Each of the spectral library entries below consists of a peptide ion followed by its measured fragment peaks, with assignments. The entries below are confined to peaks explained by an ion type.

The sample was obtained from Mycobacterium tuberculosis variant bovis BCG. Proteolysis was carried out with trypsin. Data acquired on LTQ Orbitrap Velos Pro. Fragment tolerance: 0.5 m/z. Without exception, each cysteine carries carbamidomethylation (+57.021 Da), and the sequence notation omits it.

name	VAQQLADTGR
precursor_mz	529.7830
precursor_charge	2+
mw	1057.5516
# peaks
peak 171.14 4 (b2)
peak 175.08 5 (y1)
peak 232.14 6 (y2)
peak 299.25 12 (b3)
peak 316.19 5 (y3-NH3)
peak 333.21 21 (y3)
peak 410.19 3 (b4-NH3)
peak 427.22 18 (b4)
peak 428.39 3 (b4 13C)
peak 430.29 3 (y4-H2O)
peak 444.82 65 (y8^2+)
peak 448.22 43 (y4)
peak 449.31 7 (y4 13C)
peak 480.38 15 (y9^2+)
peak 501.35 6 (y5-H2O)
peak 519.28 100 (y5)
peak 520.54 53 (p-H2O^2+)
peak 540.32 21 (b5)
peak 541.34 6 (b5 13C)
peak 611.35 26 (b6)
peak 612.38 4 (b6 13C)
peak 632.35 43 (y6)
peak 633.38 7 (y6 13C)
peak 726.42 10 (b7)
peak 727.39 4 (b7 13C)
peak 743.40 7 (y7-NH3)
peak 760.41 41 (y7)
peak 761.50 15 (y7 13C)
peak 827.51 5 (b8)
peak 888.56 11 (y8)
peak 889.51 4 (y8 13C)
peak 959.50 4 (y9)
Probability: 99%

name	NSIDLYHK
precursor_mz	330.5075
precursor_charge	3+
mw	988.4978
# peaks
peak 174.05 12 (a2)
peak 185.14 41 (b2-NH3)
peak 202.01 20 (b2)
peak 280.69 59 (y4^2+)
peak 284.09 10 (y2)
peak 324.48 90 (p-H2O^3+)
peak 338.20 54 (y5^2+)
peak 394.77 100 (y6^2+)
peak 412.19 16 (b4-H2O)
peak 438.27 91 (y7^2+)
Probability: 99%

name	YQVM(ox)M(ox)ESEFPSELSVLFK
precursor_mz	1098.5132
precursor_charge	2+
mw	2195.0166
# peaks
peak 407.38 7 (y3)
peak 538.27 3 (b4)
peak 593.38 8 (y5)
peak 706.49 9 (y6)
peak 814.41 8 (b6)
peak 901.52 3 (b7)
peak 903.72 13 (y15^2+)
peak 922.63 5 (y8)
peak 953.16 22 (y16^2+)
peak 1012.41 5 (b8-H2O)
peak 1013.57 4 (b8-H2O 13C)
peak 1019.63 100 (y9)
peak 1020.63 42 (y9 13C)
peak 1030.44 17 (b8)
peak 1031.51 6 (b8 13C)
peak 1159.46 9 (b9-H2O)
peak 1166.68 50 (y10)
peak 1167.70 24 (y10 13C)
peak 1177.52 35 (b9)
peak 1178.60 14 (b9 13C)
peak 1277.77 3 (y11-H2O)
peak 1295.72 18 (y11)
peak 1296.79 7 (y11 13C)
peak 1382.80 26 (y12)
peak 1383.80 16 (y12 13C)
peak 1490.60 4 (b12)
peak 1511.93 11 (y13)
peak 1512.88 7 (y13 13C)
peak 1603.87 5 (b13)
peak 1604.94 4 (b13 13C)
peak 1659.02 9 (y14)
peak 1660.01 6 (y14 13C)
peak 1772.78 3 (b15-NH3)
peak 1789.81 8 (b15)
peak 1790.93 5 (b15 13C)
peak 1805.89 7 (y15)
peak 1806.88 3 (y15 13C)
Probability: 99%

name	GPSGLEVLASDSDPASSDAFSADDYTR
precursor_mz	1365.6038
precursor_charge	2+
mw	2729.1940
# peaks
peak 439.35 5 (y3)
peak 554.25 9 (y4)
peak 640.39 5 (b7)
peak 669.32 4 (y5)
peak 735.40 3 (b8-H2O)
peak 740.30 4 (y6)
peak 753.37 6 (b8)
peak 806.52 4 (b9-H2O)
peak 824.48 8 (b9)
peak 825.43 4 (b9 13C)
peak 827.32 17 (y7)
peak 828.31 5 (y7 13C)
peak 893.43 3 (b10-H2O)
peak 974.41 13 (y8)
peak 975.34 7 (y8 13C)
peak 1008.38 3 (b11-H2O)
peak 1026.47 8 (b11)
peak 1045.49 21 (y9)
peak 1046.47 11 (y9 13C)
peak 1113.56 3 (b12)
peak 1160.48 5 (y10)
peak 1161.57 3 (y10 13C)
peak 1210.55 10 (b13-H2O)
peak 1211.48 4 (b13-H2O 13C)
peak 1228.52 46 (b13)
peak 1247.56 13 (y11)
peak 1248.52 7 (y11 13C)
peak 1334.56 16 (y12)
peak 1335.57 8 (y12 13C)
peak 1483.63 5 (b16)
peak 1484.69 9 (y14-H2O)
peak 1502.62 100 (y14)
peak 1503.64 75 (y14 13C)
peak 1617.61 8 (y15)
peak 1618.67 3 (y15 13C)
peak 1685.74 6 (b18)
peak 1686.75 7 (y16-H2O)
peak 1704.69 20 (y16)
peak 1705.73 15 (y16 13C)
peak 1756.79 3 (b19)
peak 1757.84 3 (b19 13C)
peak 1819.72 11 (y17)
peak 1820.70 10 (y17 13C)
peak 1885.69 3 (b20-H2O)
peak 1886.79 3 (b20-H2O 13C)
peak 1903.95 7 (b20)
peak 1904.90 3 (b20 13C)
peak 1906.71 27 (y18)
peak 1907.73 12 (y18 13C)
peak 1977.71 20 (y19)
peak 1978.74 17 (y19 13C)
Probability: 99%